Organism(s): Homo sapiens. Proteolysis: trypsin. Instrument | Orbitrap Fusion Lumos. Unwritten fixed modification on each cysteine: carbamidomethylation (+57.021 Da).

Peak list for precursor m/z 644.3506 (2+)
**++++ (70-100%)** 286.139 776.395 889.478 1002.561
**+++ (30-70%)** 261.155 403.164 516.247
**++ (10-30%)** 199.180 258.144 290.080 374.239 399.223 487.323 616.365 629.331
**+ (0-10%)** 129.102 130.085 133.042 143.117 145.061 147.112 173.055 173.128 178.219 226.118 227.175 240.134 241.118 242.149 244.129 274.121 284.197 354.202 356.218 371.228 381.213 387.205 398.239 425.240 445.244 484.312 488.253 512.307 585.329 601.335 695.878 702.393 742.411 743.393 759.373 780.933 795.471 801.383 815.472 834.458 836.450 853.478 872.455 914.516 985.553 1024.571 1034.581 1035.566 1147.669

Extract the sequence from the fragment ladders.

The precursor at m/z 644.3506, charge 2+, has a neutral mass of 1286.687 Da.

y series | from C-terminus | start H2O + H+ (19.018):
y1 147.112: +128.094 = K
y2 261.155: +114.043 = N
y3 374.239: +113.084 = L/I
y4 487.323: +113.084 = L/I
y5 616.365: +129.042 = E
y6 776.395: +160.030 = C(+57.02)
y7 889.478: +113.083 = L/I
y8 1002.561: +113.083 = L/I
Step from the last y ion to MH+: 285.13 = possibly E + R, or V + W (order not shown)

b ions read from the N-terminal end; the starting point is a proton (1.007):
b2 173.055: +172.048 = possibly D + G (order not shown)
b3 286.139: +113.084 = L/I
b4 399.223: +113.084 = L/I
b5 512.307: +113.084 = L/I
b7 801.383: +289.076 = possibly C(+57.02) + E (order not shown)

These steps get as far as [172.048]LLLCELLNK, leaving the gaps open. L stands for leucine or isoleucine, which have the same mass.

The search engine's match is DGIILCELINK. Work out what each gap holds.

Gap 172.048 -> DG (172.048)
Peptide mass: 1286.690 Da (calculated).

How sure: 0.99
Peak identities:
y1-H2O 129.102
y1-NH3 130.085
C(cam) immonium 133.042
a2 145.061
y1 147.112
b2 173.055
int. II-CO 199.180
int. II 227.175
y2-NH3 244.129
a3 258.144
y2 261.155
int. LC 274.121
int. GII 284.197
b3 286.139
int. CE 290.080
int. ELI 356.218
a4 371.228
y3 374.239
b4-H2O 381.213
int. ILC 387.205
b4 399.223
int. LCE 403.164
y7^2+ 445.244
a5 484.312
y4 487.323
b5 512.307
int. ILCE 516.247
y5 616.365
y6-NH3 759.373
y6 776.395
b7 801.383
y7-NH3 872.455
y7 889.478
y8 1002.561